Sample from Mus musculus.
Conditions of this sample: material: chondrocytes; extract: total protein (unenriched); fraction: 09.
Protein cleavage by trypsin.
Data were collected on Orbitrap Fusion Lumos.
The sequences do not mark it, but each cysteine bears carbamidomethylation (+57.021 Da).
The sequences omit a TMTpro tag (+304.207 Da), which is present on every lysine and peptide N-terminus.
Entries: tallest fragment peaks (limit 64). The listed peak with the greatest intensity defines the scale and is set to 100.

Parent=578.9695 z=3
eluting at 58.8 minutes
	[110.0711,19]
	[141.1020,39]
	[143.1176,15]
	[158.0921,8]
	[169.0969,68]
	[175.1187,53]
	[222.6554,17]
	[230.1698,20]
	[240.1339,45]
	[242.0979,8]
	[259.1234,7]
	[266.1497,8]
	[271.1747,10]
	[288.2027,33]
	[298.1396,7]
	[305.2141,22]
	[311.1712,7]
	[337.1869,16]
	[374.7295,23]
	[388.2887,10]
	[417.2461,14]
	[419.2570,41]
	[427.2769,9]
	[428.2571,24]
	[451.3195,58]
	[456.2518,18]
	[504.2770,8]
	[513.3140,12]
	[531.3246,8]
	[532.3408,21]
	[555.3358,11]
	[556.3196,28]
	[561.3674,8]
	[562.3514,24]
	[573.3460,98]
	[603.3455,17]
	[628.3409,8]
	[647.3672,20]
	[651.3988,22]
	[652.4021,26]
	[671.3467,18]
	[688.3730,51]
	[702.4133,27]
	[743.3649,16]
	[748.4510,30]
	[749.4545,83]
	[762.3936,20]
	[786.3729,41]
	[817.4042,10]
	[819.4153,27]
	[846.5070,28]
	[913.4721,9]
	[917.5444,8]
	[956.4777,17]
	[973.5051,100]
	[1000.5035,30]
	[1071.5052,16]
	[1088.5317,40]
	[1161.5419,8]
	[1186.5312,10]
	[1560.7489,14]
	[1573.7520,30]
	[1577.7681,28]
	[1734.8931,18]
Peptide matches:
1) NLDDGIDDERLR (0.99)
Chemical formula: C65[13C]7H120N20[15N]2O27
Theoretical neutral mass: 1733.8869 Da
Intensity explained: 46%
Neutral mass: 1733.887 Da
Stretches of unproven order: I6-D7
Fragment annotation: 158.0921 y1-NH3, 175.1187 y1, 222.6554 y3^2, 271.1747 y2-NH3, 288.2027 y2, 305.2141 intact tag, 419.2570 b1, 427.2769 y3-NH3, 532.3408 b2, 555.3358 y4-H2O, 556.3196 y4-NH3, 573.3460 y4, 647.3672 b3, 671.3467 y5-NH3, 688.3730 y5, 762.3936 b4, 786.3729 y6-NH3, 819.4153 b5, 956.4777 y8-NH3, 973.5051 y8, 1071.5052 y9-NH3, 1088.5317 y9, 1186.5312 y10-NH3, 1734.8931 parent